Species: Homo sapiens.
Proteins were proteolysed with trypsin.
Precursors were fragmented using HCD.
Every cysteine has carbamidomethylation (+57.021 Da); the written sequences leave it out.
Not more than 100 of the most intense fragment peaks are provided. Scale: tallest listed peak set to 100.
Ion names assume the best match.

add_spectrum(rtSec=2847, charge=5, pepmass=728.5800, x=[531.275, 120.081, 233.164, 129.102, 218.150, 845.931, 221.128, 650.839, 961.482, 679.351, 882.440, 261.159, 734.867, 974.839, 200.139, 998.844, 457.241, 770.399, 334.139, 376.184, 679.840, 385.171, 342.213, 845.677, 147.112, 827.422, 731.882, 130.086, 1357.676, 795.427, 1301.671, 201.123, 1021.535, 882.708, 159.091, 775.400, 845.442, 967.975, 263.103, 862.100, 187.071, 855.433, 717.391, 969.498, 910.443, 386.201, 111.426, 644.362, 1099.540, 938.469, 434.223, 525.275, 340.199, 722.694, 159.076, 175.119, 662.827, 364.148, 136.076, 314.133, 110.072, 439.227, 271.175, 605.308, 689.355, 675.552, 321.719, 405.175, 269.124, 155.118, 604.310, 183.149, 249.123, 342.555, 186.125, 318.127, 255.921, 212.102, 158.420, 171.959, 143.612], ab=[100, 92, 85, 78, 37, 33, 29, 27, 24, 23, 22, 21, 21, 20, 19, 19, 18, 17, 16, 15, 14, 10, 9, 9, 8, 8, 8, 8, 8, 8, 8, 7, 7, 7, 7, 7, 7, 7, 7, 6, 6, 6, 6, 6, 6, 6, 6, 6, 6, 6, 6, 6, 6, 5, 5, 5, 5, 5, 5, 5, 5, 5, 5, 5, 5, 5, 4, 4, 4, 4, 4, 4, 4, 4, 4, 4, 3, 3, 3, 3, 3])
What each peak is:
ion	m/z
y(1)	147.112
y(2)	218.150
y(4)	434.223
y(5)	531.275
y(6)	644.362
y(7)	775.400
y(8)	961.482
y(12)^2	650.839
y(13)	1357.676
y(13)^2	679.351
y(23)^3	862.100
y(26)^3	974.839
b(2)	261.159
b(3)	376.184
b(7)	717.391
y(1)-H2O	129.102
y(1)-NH3	130.086
y(2)-H2O	200.139
y(2)-NH3	201.123
y(14)-NH3^2	734.867
a(2)	233.164
int(DA-CO)	159.076
int(GK)	186.125
int(DA)	187.071
int(GPG)	212.102
int(FD)	263.103
int(GPGG)	269.124
int(AAK)	271.175
int(PSE)	314.133
int(WM)	318.127
int(FDA)	334.139
int(PGGK)	340.199
int(AAKA)	342.213
int(PSEA)	385.171
int(DAAK)	386.201
int(FDAA)	405.175
imm. F	120.081
imm. W	159.091
Leading candidate: IFDAAKAPIQWEERNVTAIQGPGGKWMIPSEAK
Certainty: 90%
Elemental formula: C165H256N44O47S | Matched intensity: 67% | Cleavages seen: 13 of 32 | From protein: Isocitrate dehydrogenase [NAD] subunit alpha, mitochondrial (IDH3A, P50213) | Residues: 53-85 | Measured neutral mass: 3637.864 Da | Order not fixed by the main ion series: I1-F2, A4-A7, P8-Q10, W11-Q20, P22-K25, S30-E31